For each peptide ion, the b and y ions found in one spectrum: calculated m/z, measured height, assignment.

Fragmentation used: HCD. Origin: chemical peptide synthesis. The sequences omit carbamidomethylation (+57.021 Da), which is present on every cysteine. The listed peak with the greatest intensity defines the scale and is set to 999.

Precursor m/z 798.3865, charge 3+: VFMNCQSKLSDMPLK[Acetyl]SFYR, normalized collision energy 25
175.12 ... 40 y1
247.14 ... 420 b2
476.77 ... 999 y7(2+)
485.25 ... 70 y3
542.29 ... 110 y8(2+)
554.77 ... 30 b9(2+)
572.28 ... 280 y4
655.80 ... 460 b11(2+)
721.32 ... 40 b12(2+)
742.39 ... 320 y5
807.42 ... 40 y13(2+)
855.47 ... 160 y6
871.45 ... 90 y14(2+)
951.47 ... 130 y15(2+)
952.53 ... 989 y7
995.44 ... 40 b8
1008.49 ... 370 y16(2+)
1074.01 ... 689 y17(2+)
1083.57 ... 110 y8
1108.53 ... 30 b9
1147.54 ... 130 y18(2+)
1198.59 ... 120 y9
1285.62 ... 110 y10
1310.59 ... 120 b11
1441.63 ... 130 b12

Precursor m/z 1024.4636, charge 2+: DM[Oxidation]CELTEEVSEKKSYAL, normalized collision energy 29
203.14 ... 97 y2
263.07 ... 612 b2
423.10 ... 483 b3
453.23 ... 64 y4
552.14 ... 999 b4
581.33 ... 419 y5
665.23 ... 387 b5
709.42 ... 419 y6
766.27 ... 161 b6
838.47 ... 161 y7
893.43 ... 483 y15(2+)
895.32 ... 64 b7
925.50 ... 709 y8
958.92 ... 226 b16(2+)
966.95 ... 193 y16(2+)
1153.61 ... 354 y10
1282.65 ... 258 y11
1383.70 ... 258 y12
1496.78 ... 97 y13

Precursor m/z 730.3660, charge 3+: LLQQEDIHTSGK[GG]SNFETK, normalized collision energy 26
147.11 ... 60 y1
227.18 ... 430 b2
248.16 ... 130 y2
355.23 ... 180 b3
489.26 ... 50 b8(2+)
583.30 ... 60 b10(2+)
675.33 ... 150 y11(2+)
725.35 ... 170 y6
731.87 ... 230 y12(2+)
789.38 ... 150 y13(2+)
853.90 ... 350 y14(2+)
917.93 ... 869 y15(2+)
971.47 ... 100 b16(2+)
981.96 ... 999 y16(2+)
1038.50 ... 210 y17(2+)
1111.54 ... 100 y9
1212.59 ... 80 y10

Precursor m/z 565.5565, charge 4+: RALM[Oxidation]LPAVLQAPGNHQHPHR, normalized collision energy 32
137.08 ... 40 y3(3+)
175.12 ... 160 y1
244.64 ... 60 b4(2+)
301.18 ... 110 b5(2+)
341.23 ... 100 b3
349.70 ... 180 b6(2+)
360.51 ... 60 y9(3+)
385.22 ... 220 b7(2+)
409.23 ... 370 y3
434.76 ... 80 b8(2+)
463.23 ... 50 y7(2+)
464.57 ... 60 y12(3+)
488.26 ... 200 b4
540.27 ... 999 y9(2+)
546.29 ... 190 y4
553.63 ... 70 y15(3+)
575.78 ... 430 y10(2+)
601.35 ... 470 b5
639.81 ... 180 y11(2+)
674.35 ... 70 y5
696.36 ... 310 y12(2+)
745.89 ... 150 y13(2+)
769.44 ... 450 b7
781.41 ... 130 y14(2+)
811.41 ... 110 y6
829.93 ... 90 y15(2+)
868.51 ... 430 b8
981.59 ... 100 b9
1079.52 ... 190 y9
1150.56 ... 60 y10

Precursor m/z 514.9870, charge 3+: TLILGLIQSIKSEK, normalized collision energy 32
147.11 ... 110 y1
215.14 ... 999 b2
276.16 ... 30 y2
328.22 ... 200 b3
363.19 ... 160 y3
410.23 ... 70 y7(2+)
466.77 ... 230 y8(2+)
491.28 ... 200 y4
498.33 ... 20 b5
523.32 ... 120 y9(2+)
551.83 ... 749 y10(2+)
604.37 ... 90 y5
608.37 ... 719 y11(2+)
664.91 ... 460 y12(2+)
691.40 ... 410 y6
721.45 ... 30 y13(2+)
819.46 ... 490 y7
932.54 ... 350 y8
1045.63 ... 50 y9
1102.65 ... 370 y10
1215.73 ... 40 y11

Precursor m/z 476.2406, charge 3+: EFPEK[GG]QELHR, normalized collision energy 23
175.12 ... 20 y1
277.12 ... 50 b2
312.18 ... 30 y2
341.69 ... 10 y5(2+)
425.26 ... 40 y3
462.75 ... 50 y6(2+)
527.28 ... 50 y7(2+)
554.30 ... 30 y4
575.80 ... 999 y8(2+)
649.34 ... 10 y9(2+)
682.36 ... 20 y5

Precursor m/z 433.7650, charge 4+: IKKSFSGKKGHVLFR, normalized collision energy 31
175.12 ... 80 y1
242.19 ... 60 b2
322.19 ... 220 y2
336.20 ... 120 y5(2+)
364.71 ... 90 y6(2+)
376.89 ... 150 y10(3+)
400.24 ... 50 b11(3+)
428.76 ... 140 y7(2+)
435.27 ... 599 y3
454.93 ... 110 y12(3+)
492.81 ... 70 y8(2+)
497.62 ... 879 y13(3+)
521.32 ... 180 y9(2+)
534.34 ... 300 y4
540.32 ... 969 y14(3+)
564.84 ... 370 y10(2+)
599.86 ... 80 b11(2+)
638.37 ... 240 y11(2+)
671.40 ... 80 y5
681.89 ... 999 y12(2+)
728.42 ... 260 y6
745.93 ... 310 y13(2+)
856.52 ... 60 y7

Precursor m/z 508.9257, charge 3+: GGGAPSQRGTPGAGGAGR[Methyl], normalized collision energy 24
172.07 ... 80 b3
243.11 ... 130 b4
328.68 ... 130 y8(2+)
431.24 ... 40 y5
435.21 ... 30 b10(2+)
502.27 ... 10 y6
547.77 ... 10 b13(2+)
549.79 ... 10 y12(2+)
559.29 ... 20 y7
593.31 ... 50 y13(2+)
641.83 ... 999 y14(2+)
656.35 ... 60 y8
677.35 ... 10 y15(2+)
705.86 ... 20 y16(2+)
869.42 ... 60 b10

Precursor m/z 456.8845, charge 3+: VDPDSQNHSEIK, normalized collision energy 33
147.11 ... 814 y1
215.10 ... 896 b2
260.20 ... 659 y2
389.24 ... 103 y3
471.74 ... 412 y8(2+)
476.27 ... 330 y4
529.25 ... 649 y9(2+)
577.78 ... 999 y10(2+)
613.33 ... 258 y5
635.29 ... 72 y11(2+)
727.37 ... 227 y6
855.43 ... 72 y7
942.46 ... 350 y8
1057.49 ... 381 y9

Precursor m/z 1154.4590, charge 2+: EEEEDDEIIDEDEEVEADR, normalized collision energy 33
175.12 ... 120 y1
259.09 ... 260 b2
361.18 ... 130 y3
388.14 ... 80 b3
490.23 ... 230 y4
747.23 ... 90 b6
847.38 ... 250 y7
876.27 ... 110 b7
962.41 ... 190 y8
1091.45 ... 290 y9
1206.48 ... 829 y10
1319.56 ... 999 y11
1432.64 ... 110 y12

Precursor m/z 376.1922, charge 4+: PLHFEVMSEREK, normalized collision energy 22
147.11 ... 111 y1
174.61 ... 111 b3(2+)
216.63 ... 55 y3(2+)
248.14 ... 55 b4(2+)
312.66 ... 500 b5(2+)
324.67 ... 166 y5(2+)
348.20 ... 721 b3
362.19 ... 278 b6(2+)
385.52 ... 555 y9(3+)
390.19 ... 555 y6(2+)
431.21 ... 278 y10(3+)
432.26 ... 55 y3
439.72 ... 943 y7(2+)
452.55 ... 166 b11(3+)
468.90 ... 999 y11(3+)
504.24 ... 444 y8(2+)
561.30 ... 55 y4
577.78 ... 333 y9(2+)
624.31 ... 278 b5
648.33 ... 444 y5
723.38 ... 166 b6
779.37 ... 166 y6